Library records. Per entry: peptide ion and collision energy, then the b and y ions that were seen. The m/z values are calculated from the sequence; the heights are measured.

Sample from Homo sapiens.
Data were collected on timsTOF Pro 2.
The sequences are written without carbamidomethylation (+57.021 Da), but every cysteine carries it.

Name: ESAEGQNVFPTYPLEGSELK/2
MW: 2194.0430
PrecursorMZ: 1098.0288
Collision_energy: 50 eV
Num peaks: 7
602.242 40 b6
716.285 34 b7
815.353 49 b8
872.472 51 y8
962.421 100 b9
1233.636 22 y11
1380.705 31 y12

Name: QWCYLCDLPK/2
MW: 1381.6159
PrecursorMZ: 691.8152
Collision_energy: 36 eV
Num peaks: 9
244.166 5 y2
357.250 54 y3
472.277 69 y4
475.176 58 b3
632.307 73 y5
745.391 100 y6
751.323 51 b5
908.455 61 y7
1068.485 64 y8

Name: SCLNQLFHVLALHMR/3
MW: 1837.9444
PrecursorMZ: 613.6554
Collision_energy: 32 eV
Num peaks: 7
627.340 57 y5
682.885 31 y11++
740.424 100 y6
796.448 54 y13++
839.492 47 y7
976.551 44 y8
1236.703 39 y10

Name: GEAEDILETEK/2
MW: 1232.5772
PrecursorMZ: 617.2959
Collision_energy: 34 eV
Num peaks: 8
377.203 45 y3
506.246 30 y4
615.262 42 b6
619.330 100 y5
732.414 33 y6
847.441 47 y7
976.483 46 y8
1047.521 16 y9

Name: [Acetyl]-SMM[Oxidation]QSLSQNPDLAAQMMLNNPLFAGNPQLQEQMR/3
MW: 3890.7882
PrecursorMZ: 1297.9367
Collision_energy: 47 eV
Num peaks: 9
434.218 59 y3
563.261 7 y4
691.319 83 y5
804.403 62 y6
814.914 59 y14++
871.936 67 y15++
1029.515 100 y8
1143.557 25 y9
1200.579 29 y10

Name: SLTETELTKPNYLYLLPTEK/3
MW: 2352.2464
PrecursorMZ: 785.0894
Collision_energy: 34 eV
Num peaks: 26
302.171 47 b3
431.214 58 b4
432.247 100 y7++
474.256 85 y4
532.261 31 b5
587.340 34 y5
607.817 53 b11++
627.342 44 y10++
675.869 87 y11++
700.424 53 y6
739.916 81 y12++
745.891 40 b13++
790.440 5 y13++
827.422 54 b14++
846.982 69 y14++
863.487 88 y7
875.436 49 b8
911.503 65 y15++
962.027 51 y16++
976.571 27 y8
1003.531 25 b9
1026.549 55 y17++
1077.073 56 y18++
1139.635 32 y9
1350.730 32 y11
1377.690 34 b12

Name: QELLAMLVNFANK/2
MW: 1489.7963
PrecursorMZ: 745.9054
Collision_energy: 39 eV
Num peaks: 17
258.108 52 b2
261.156 21 y2
332.193 14 y3
371.193 40 b3
479.261 16 y4
484.277 20 b4
555.314 12 b5
593.304 26 y5
686.354 12 b6
692.373 100 y6
799.438 27 b7
805.457 17 y7
936.497 15 y8
1007.534 44 y9
1012.550 12 b9
1120.618 10 y10
1233.702 12 y11